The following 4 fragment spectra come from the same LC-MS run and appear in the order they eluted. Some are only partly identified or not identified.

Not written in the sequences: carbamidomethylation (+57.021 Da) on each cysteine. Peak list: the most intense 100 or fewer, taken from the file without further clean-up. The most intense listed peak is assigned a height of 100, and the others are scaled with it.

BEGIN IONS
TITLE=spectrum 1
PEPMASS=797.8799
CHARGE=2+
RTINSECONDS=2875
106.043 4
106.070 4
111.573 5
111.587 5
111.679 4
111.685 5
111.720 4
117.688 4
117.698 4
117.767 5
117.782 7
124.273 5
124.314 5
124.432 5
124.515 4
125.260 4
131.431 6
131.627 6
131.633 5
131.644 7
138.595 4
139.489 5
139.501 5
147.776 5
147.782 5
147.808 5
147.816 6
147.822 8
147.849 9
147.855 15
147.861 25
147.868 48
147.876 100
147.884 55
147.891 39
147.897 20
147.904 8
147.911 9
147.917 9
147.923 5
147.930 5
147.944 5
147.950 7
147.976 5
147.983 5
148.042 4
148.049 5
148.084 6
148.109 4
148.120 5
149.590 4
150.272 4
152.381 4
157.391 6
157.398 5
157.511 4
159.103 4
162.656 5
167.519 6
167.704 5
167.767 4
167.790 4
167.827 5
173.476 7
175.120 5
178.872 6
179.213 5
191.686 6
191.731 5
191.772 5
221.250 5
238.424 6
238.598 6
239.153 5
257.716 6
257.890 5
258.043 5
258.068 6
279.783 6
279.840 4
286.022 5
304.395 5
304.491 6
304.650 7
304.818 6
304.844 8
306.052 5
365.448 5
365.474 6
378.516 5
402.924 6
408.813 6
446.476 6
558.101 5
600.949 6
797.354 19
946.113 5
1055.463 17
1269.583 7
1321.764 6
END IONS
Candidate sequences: no confident match

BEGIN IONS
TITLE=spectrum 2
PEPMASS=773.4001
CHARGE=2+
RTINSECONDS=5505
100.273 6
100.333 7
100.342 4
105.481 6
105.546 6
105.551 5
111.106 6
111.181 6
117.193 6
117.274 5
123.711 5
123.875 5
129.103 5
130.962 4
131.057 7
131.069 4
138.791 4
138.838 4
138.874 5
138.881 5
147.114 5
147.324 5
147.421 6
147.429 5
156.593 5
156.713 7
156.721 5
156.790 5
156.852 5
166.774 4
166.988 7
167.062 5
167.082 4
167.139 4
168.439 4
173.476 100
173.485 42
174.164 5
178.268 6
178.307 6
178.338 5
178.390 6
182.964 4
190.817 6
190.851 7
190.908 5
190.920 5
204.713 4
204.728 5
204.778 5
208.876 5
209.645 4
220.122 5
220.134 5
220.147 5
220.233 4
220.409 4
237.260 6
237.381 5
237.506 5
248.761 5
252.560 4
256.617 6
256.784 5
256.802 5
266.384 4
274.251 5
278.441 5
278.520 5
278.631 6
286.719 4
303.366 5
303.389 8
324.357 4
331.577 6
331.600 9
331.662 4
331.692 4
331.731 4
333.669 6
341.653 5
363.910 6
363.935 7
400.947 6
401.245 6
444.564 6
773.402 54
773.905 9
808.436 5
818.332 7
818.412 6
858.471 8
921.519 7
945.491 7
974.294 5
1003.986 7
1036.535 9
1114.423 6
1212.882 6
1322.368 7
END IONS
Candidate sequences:
1. (-17.03)-QRADLQLLDTFDK, very low
What each peak is:
147.114  y1+
808.436  b7+
921.519  b8+
1036.535  b9+
129.103  y1-H2O+
773.402  p++
773.905  p++ M+1

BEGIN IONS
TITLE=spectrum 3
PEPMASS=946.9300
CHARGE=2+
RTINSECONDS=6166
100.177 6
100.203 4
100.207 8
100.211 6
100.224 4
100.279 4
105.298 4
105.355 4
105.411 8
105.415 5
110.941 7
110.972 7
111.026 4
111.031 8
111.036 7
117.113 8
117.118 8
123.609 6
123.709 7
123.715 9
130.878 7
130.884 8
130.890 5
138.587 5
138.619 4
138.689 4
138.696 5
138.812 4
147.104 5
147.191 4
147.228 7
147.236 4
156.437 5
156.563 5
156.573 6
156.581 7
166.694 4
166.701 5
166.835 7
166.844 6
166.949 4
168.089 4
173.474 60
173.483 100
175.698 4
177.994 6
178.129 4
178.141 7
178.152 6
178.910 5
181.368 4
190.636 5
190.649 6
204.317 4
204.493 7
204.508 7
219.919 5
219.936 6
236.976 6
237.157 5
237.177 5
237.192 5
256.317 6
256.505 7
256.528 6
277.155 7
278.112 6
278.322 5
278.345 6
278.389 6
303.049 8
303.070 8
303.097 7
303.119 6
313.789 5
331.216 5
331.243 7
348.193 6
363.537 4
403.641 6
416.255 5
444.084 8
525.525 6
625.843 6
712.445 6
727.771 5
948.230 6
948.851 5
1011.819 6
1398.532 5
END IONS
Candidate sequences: none found

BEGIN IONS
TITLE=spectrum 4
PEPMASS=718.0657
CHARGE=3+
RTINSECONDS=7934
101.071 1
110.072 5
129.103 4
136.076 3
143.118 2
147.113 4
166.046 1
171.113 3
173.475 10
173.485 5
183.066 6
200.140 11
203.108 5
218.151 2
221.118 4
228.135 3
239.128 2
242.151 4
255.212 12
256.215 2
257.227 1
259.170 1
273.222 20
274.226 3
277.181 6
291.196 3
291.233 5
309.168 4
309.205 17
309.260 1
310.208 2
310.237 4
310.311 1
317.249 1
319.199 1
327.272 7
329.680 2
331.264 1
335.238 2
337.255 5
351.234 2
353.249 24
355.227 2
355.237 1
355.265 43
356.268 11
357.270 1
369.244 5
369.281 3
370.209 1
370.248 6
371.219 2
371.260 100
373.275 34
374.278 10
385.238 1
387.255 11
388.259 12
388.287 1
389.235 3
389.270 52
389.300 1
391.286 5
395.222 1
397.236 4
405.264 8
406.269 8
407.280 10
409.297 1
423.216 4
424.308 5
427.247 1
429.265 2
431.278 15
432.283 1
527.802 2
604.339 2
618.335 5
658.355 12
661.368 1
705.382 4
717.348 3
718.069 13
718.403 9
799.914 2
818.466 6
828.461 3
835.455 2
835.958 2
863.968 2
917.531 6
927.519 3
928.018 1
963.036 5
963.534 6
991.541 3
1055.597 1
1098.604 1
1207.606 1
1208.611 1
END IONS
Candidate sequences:
1. GALGVGLVLSMFNILWLYVS, very low
What each peak is:
242.151  b3+
101.071  a2+
718.069  p+++
136.076  imm. Y
718.403  p+++ M+1

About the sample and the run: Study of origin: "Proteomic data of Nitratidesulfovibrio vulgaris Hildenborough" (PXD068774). The sample comes from Nitratidesulfovibrio vulgaris str. Hildenborough. Conditions of this sample: strain: Hildenborough DSM 644; material: whole cell pellet; treatment: no sulfamethoxazole; dose: 0 µM; medium: hydrogen, acetate, sulfate; time: day 31, late stationary phase; extract: tryptic digest of crude extract. Digest: trypsin. These are HCD spectra acquired on Orbitrap Fusion.